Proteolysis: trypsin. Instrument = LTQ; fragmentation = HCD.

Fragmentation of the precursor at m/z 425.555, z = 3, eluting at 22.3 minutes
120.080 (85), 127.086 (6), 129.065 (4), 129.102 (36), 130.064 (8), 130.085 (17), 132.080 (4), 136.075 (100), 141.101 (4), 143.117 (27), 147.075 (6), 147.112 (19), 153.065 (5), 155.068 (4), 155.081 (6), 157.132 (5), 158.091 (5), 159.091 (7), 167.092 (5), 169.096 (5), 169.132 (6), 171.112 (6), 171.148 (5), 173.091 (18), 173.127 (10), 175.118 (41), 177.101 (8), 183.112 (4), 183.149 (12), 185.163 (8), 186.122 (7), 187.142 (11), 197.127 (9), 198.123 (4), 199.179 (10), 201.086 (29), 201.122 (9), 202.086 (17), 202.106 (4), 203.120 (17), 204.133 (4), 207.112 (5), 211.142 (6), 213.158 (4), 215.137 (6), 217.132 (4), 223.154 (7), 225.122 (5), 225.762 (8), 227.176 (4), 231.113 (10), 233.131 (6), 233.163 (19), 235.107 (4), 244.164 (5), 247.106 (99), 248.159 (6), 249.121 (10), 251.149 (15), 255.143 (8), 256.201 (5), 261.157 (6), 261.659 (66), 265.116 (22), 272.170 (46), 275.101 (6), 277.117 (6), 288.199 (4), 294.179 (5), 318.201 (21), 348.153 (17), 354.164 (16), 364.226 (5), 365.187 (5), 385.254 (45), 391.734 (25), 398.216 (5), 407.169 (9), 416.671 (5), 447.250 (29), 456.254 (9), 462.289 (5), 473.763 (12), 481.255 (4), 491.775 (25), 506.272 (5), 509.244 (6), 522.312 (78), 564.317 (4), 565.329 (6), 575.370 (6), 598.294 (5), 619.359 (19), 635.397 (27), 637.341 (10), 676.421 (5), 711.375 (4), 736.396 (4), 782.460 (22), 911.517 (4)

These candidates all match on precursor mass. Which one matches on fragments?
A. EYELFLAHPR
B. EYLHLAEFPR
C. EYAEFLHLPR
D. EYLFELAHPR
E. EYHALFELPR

Answer: C

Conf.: near certain, 99%
Marked peaks:
imm(F) 120.080
imm(Y) 136.075
y1-NH3 158.091
internal AE-CO 173.091
y1 175.118
internal LP-CO 183.149
internal AE 201.086
internal YA-CO 207.112
internal LP 211.142
internal LH-CO 223.154
internal FL-CO 233.163
internal YA 235.107
internal EF-CO 249.121
internal LH 251.149
y2-NH3 255.143
internal FL 261.157
y4(2+) 261.659
a2 265.116
y2 272.170
b2-H2O 275.101
internal EF 277.117
y5(2+) 318.201
internal AEF 348.153
y3 385.254
y6(2+) 391.734
internal FLH 398.216
y7-H2O(2+) 447.250
y7(2+) 456.254
y8(2+) 491.775
y4 522.312
y5 635.397
y6 782.460